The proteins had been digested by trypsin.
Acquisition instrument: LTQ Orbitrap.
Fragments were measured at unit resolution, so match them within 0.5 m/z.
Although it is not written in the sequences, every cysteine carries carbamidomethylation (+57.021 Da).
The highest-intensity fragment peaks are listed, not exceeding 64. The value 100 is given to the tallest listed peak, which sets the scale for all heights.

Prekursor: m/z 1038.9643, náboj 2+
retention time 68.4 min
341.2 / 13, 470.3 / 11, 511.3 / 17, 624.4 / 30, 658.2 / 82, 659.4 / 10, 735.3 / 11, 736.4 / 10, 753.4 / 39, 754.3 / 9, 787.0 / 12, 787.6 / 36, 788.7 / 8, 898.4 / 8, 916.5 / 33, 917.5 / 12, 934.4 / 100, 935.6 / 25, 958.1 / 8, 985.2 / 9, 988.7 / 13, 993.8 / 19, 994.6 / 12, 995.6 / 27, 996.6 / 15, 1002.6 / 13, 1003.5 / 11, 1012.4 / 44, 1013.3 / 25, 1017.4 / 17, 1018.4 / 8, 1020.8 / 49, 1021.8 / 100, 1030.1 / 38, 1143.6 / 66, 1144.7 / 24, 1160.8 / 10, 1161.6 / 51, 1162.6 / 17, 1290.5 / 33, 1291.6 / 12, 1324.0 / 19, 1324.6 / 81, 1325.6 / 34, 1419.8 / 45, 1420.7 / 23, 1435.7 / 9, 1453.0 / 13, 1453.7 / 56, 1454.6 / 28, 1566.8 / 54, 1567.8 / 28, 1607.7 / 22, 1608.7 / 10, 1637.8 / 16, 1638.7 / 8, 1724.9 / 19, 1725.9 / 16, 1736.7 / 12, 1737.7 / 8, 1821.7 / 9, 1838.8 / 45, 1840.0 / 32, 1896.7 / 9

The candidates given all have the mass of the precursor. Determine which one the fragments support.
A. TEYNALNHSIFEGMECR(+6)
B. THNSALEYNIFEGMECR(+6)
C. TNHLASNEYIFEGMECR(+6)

Answer: B
Matched fragment ions of the b and y series: 13 for A, 24 for B and 16 for C.

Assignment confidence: 99%
Ions assigned: {"y2": 341.2, "y3": 470.3, "b5": 511.3, "b6": 624.4, "y5": 658.2, "b7-H2O": 735.3, "b7": 753.4, "b7 iso1": 754.3, "b8-H2O": 898.4, "b8": 916.5, "b8 iso1": 917.5, "y7": 934.4, "y7 iso1": 935.6, "y16^2+": 988.7, "parent-H2O^2+": 1030.1, "b10": 1143.6, "b10 iso1": 1144.7, "y9": 1161.6, "y9 iso1": 1162.6, "b11": 1290.5, "b11 iso1": 1291.6, "y10": 1324.6, "y10 iso1": 1325.6, "b12": 1419.8, "b12 iso1": 1420.7, "y11-H2O": 1435.7, "y11": 1453.7, "y11 iso1": 1454.6, "y12": 1566.8, "y12 iso1": 1567.8, "b14": 1607.7, "b14 iso1": 1608.7, "y13": 1637.8, "y13 iso1": 1638.7, "y14": 1724.9, "y14 iso1": 1725.9, "b15": 1736.7, "b15 iso1": 1737.7, "y15": 1838.8, "y15 iso1": 1840.0}